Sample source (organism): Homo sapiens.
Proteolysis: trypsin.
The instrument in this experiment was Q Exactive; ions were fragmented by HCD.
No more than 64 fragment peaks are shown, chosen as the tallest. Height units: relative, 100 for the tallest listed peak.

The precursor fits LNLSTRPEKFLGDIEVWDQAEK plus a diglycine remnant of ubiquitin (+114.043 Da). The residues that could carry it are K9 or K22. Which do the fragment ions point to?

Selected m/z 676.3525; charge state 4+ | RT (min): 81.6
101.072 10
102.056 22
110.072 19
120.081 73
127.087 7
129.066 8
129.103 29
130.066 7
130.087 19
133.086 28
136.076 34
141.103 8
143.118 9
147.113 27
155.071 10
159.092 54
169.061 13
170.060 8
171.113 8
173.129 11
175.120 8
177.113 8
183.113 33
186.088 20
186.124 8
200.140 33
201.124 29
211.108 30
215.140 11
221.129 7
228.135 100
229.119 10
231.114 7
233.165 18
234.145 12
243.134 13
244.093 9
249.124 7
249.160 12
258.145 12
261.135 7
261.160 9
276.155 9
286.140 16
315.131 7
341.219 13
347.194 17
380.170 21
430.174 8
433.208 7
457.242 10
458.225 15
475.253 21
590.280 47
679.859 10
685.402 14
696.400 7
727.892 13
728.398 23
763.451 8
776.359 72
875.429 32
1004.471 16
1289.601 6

With the modification at K9, the peptide reads LNLSTRPEK(+114.04)FLGDIEVWDQAEK. K9, not K22, is consistent with y5 at 590.280, y6 at 776.359 and y7 at 875.429.

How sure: very high, 99%
Assignments: b2 = 228.135; F immonium = 120.081; y6 = 776.359; W immonium = 159.092; y5 = 590.280; int(LS-H2O) = 183.113; a2 = 200.140; y7 = 875.429; b2-NH3 = 211.108; int(LS) = 201.124; y1-H2O = 129.103; y1 = 147.113; E immonium = 102.056; y4 = 475.253; y6-NH3++ = 380.170; y1-NH3 = 130.087; int(FL-CO) = 233.165; y3 = 347.194; y8 = 1004.471; int(LGD) = 286.140; y4-NH3 = 458.225; b6 = 685.402; b3 = 341.219; int(IE) = 243.134; y2-H2O = 258.145; int(IE-CO) = 215.140; int(LS-CO) = 173.129; int(DI) = 229.119; Q immonium = 101.072; y4-H2O = 457.242; int(DQ) = 244.093; int(FL) = 261.160; y2 = 276.155; int(LG-CO) = 143.118; int(WDQ) = 430.174; int(LG) = 171.113; int(FLGD) = 433.208; int(DQA) = 315.131; y11 = 1289.601